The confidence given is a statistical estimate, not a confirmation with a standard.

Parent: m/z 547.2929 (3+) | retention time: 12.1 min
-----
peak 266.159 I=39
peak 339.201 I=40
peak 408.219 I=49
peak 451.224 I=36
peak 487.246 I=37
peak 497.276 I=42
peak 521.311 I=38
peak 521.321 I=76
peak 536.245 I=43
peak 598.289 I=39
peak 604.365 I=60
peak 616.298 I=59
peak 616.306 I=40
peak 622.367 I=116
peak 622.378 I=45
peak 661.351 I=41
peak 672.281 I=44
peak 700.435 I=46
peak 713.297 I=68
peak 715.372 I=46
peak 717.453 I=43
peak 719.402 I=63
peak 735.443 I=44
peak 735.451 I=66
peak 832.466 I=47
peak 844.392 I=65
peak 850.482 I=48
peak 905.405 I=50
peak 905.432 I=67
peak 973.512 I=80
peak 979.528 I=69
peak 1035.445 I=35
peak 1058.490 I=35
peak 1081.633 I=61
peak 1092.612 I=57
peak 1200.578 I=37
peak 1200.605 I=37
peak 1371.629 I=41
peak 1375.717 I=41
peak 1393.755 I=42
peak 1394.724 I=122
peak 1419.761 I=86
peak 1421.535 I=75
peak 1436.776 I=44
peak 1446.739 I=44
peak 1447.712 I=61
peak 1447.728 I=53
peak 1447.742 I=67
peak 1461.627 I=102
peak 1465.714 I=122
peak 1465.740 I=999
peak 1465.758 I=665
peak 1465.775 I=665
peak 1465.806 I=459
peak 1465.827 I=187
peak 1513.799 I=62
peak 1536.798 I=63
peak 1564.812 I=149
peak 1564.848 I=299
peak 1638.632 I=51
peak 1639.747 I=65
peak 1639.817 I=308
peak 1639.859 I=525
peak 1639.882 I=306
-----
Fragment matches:
661.351	y7
905.432	y9 +DE
266.159	b2 +HK
521.321	b5 +AAL
622.367	b6 +T
735.451	b7 +I
850.482	b8 +D
979.528	b9 +E
1394.724	b13
1465.758	b14 +A
1564.848	b15 +V
604.365	b6-H2O
717.453	b7-H2O
832.466	b8-H2O
1447.742	b14-H2O
1639.859	prec
Top candidate: HKAALTIDEKGTEAVG
Match confidence: 99%
Other possibilities: n/a
Modifications: none
Matched intensity: 31%
Backbone bonds with an ion: 9 of 15
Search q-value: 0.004
Organism: Bos taurus

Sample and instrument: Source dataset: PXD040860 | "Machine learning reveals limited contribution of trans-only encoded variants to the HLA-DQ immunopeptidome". The sample material stems from Homo sapiens. HLA-DQ affinity purification with SPVL3 antibody from cell pellets, acid elution, offline C18 RP-HPLC fractionation at pH 2 (2-min fractions), with iRT peptides added; nanoLC C18 gradient, TripleTOF 5600, positive mode IDA with CID. Sample details: run type: fraction series; strain: IHW09023; material: HLA-homozygous B lymphoblastoid cells; medium: RPMI with 15% fetal bovine serum and sodium pyruvate; extract: HLA-DQ-bound peptides (SPVL3 antibody affinity eluate); fraction: RP-HPLC fraction 17. The peptides under study were measured in the absence of a protease digestion step. The mass spectrometer was TripleTOF 5600.